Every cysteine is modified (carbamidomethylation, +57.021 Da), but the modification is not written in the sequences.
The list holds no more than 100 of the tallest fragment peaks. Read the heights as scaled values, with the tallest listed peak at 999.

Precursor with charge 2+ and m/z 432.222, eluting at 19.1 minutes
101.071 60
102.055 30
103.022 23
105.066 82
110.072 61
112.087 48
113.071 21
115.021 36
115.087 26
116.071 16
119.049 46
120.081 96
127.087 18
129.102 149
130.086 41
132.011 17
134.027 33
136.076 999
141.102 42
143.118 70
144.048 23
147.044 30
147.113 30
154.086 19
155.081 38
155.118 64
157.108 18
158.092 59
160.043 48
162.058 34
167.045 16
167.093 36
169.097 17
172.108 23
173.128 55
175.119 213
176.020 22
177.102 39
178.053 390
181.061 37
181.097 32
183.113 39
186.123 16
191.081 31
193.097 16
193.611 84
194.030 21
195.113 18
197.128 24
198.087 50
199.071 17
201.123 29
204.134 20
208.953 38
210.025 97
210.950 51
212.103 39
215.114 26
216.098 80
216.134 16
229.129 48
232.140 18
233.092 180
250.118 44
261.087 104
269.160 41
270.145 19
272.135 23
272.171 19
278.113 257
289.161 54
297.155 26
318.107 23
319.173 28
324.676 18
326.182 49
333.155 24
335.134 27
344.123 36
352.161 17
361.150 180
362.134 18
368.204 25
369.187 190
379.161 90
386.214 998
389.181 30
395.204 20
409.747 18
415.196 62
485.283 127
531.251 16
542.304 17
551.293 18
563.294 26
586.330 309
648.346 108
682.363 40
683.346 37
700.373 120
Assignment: YNTVPGGR
Conf.: 99%
Next best: -
Modifications: none
Monoisotopic mass: 862.4297 Da
Explained intensity: 60%
Cleavages seen: 7 of 7
Neutral mass: 862.429 Da
Assignments: 112.087 (R-NH3 immonium); 127.087 (int PG-CO); 136.076 (Y immonium); 155.081 (int PG); 157.108 (y1-H2O); 158.092 (y1-NH3); 173.128 (int TV-CO); 175.119 (y1); 183.113 (int TV-H2O); 193.611 (y4(2+)); 197.128 (int VP); 198.087 (int NT-H2O); 201.123 (int TV); 212.103 (int PGG); 215.114 (y2-NH3); 216.098 (int NT); 232.140 (y2); 250.118 (a2); 261.087 (b2-NH3); 272.135 (y3-NH3); 278.113 (b2); 289.161 (y3); 361.150 (b3-H2O); 362.134 (b3-NH3); 368.204 (y4-H2O); 369.187 (y4-NH3); 379.161 (b3); 386.214 (y4); 485.283 (y5); 586.330 (y6); 682.363 (y7-H2O); 683.346 (y7-NH3); 700.373 (y7)

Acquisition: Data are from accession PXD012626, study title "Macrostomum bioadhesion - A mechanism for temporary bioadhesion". This one is from Macrostomum lignano. Proteins were digested with trypsin. Instrument: Q Exactive, HCD.